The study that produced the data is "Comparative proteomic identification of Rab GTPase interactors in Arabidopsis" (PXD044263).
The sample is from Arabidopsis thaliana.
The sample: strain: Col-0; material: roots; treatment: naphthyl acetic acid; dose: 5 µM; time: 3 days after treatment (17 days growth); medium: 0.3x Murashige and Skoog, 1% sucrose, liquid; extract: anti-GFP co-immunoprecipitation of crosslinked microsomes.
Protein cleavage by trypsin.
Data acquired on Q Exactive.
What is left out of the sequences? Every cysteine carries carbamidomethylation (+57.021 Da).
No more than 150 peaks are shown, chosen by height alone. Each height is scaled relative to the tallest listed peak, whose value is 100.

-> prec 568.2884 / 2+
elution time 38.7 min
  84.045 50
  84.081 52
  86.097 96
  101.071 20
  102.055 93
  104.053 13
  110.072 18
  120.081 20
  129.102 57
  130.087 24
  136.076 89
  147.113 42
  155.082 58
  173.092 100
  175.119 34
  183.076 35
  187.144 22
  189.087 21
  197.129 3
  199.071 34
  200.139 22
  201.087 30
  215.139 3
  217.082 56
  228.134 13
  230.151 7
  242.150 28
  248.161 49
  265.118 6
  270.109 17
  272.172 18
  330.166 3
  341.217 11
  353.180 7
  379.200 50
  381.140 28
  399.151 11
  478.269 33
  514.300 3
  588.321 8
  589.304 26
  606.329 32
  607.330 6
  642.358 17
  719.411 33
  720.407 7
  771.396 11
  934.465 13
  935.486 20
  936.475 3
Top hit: EASEIQVMTK
Confidence: 99%
Molecular formula: C47H82N12O18S; Error: +2.8 ppm; Intensity explained: 75%; Cleavages seen: 7 of 9; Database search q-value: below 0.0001; Neutral mass: 1134.562 Da; Residues the ladder does not order: E1-A2, S3-E4
Fragment ions:
y1	147.11
y2	248.16
y3	379.20
y4	478.27
y5	606.33
y6	719.41
y8	935.49
b2	201.09
y1-H2O	129.10
y1-NH3	130.09
y2-H2O	230.15
y5-H2O	588.32
y5-NH3	589.30
b2-H2O	183.08
b3-H2O	270.11
b4-H2O	399.15
a1	102.06
a2	173.09
int SE-CO	189.09
int SE-H2O	199.07
int QV-CO	200.14
int SE	217.08
int QV	228.13
int IQ	242.15
int SEI	330.17
int IQV	341.22
Imm-E-H2O	84.05
Imm-K-NH3	84.08
Imm-L/I	86.10
Imm-Q	101.07
Imm-M	104.05
y5 iso1	607.33